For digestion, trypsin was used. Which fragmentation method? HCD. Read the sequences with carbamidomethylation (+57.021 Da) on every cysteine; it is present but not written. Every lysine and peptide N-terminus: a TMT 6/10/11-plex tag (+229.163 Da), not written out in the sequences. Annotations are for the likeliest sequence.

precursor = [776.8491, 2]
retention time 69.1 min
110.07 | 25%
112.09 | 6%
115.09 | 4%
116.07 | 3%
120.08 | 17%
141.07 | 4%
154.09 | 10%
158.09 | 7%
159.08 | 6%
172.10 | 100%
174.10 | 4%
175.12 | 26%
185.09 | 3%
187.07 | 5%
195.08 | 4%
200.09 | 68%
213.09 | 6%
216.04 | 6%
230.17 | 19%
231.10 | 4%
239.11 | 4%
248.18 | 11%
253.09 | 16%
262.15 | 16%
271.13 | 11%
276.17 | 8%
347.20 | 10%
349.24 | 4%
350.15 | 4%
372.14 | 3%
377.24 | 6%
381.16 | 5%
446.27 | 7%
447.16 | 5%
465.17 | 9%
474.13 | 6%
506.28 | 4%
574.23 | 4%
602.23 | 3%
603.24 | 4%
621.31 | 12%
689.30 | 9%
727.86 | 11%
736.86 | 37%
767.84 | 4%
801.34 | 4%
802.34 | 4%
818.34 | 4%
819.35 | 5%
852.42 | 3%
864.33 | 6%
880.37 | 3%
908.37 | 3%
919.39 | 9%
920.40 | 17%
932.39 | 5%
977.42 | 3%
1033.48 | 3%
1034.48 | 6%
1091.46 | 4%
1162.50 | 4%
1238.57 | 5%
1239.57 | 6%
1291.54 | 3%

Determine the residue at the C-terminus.
Arginine (R)

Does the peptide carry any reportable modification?
Reportable modification: yes; phosphorylation on Y4.

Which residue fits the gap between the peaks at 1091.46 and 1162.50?
Gap of 71.04 observed, consistent with residue mass 71.04 for alanine (A).

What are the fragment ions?
| m/z | ion |
|---|---|
| 175.12 | y1 |
| 262.15 | y2 |
| 932.39 | y7 |
| 377.24 | b1 |
| 506.28 | b2 |
| 621.31 | b3 |
| 864.33 | b4 |
| 977.42 | b5 |
| 1091.46 | b6 |
| 1162.50 | b7 |
| 1291.54 | b8 |
| 158.09 | y1-NH3 |
| 349.24 | a1 |
| 727.86 | parent-H3PO4^2 |
| 767.84 | parent-H2O^2 |
| 112.09 | immonium R-NH3 |
| 120.08 | immonium F |
| 216.04 | immonium Y(ph) |
| 230.17 | tag ion |

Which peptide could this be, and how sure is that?
FEDY[Phospho]LNAESR
Confidence: near certain, 99%
Close rivals: -

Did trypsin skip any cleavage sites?
Count: 0.

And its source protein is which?
Septin-7 (SEPTIN7, Q16181), residues 138 to 147.